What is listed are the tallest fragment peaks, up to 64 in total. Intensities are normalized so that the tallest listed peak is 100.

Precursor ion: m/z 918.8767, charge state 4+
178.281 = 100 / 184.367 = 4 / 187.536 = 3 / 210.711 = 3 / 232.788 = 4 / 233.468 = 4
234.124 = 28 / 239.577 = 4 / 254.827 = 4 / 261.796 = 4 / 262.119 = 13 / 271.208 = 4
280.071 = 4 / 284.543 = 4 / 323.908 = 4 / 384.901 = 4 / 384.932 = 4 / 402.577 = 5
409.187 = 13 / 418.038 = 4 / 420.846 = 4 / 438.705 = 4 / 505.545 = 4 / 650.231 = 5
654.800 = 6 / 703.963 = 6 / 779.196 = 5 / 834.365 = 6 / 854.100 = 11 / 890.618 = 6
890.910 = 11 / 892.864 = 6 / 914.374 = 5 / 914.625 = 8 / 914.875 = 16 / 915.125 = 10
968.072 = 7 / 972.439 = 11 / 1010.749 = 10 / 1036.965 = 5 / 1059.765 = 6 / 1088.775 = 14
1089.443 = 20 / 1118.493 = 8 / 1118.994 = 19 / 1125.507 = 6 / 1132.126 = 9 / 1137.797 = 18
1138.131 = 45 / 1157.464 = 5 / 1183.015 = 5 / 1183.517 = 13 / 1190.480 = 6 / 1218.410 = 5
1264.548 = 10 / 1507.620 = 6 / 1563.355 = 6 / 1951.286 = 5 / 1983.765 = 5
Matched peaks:
654.800,y10++
834.365,y13++
890.910,y14++
972.439,y15++
1036.965,y16++
1118.493,y17++
1183.015,y18++
1264.548,y19++
1010.749,y23+++
1059.765,y24+++
1088.775,y25+++
1137.797,y26+++
262.119,b2
409.187,b3
234.124,a2
914.374,precursor-H2O++++
914.625,precursor-NH3++++
914.875,precursor-NH3++++ isotope
915.125,precursor-NH3++++ 2nd isotope
1118.994,y17++ isotope
1138.131,y26+++ isotope
1183.517,y18++ isotope
Possible peptides: {"NFFSM(ox)EDEEYEYEYIETERESHEEHEQK": 0.90}
Modifications: oxidation on M5
Molecular formula: C158H218N38O62S
Calculated monoisotopic mass: 3671.4794 Da
Bond coverage: 12 of 27
Protein's organism: Bacillus subtilis

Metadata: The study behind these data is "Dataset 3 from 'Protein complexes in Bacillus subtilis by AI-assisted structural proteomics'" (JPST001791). Sample: Bacillus subtilis subsp. subtilis str. 168. Recorded for this sample: strain: 168; material: cells, soluble proteome; treatment: in-cell crosslinking with DSSO; extract: crosslinked peptides enriched by cation exchange and size exclusion chromatography. The sample was digested using trypsin. Mass spectrometer: Orbitrap Fusion Lumos.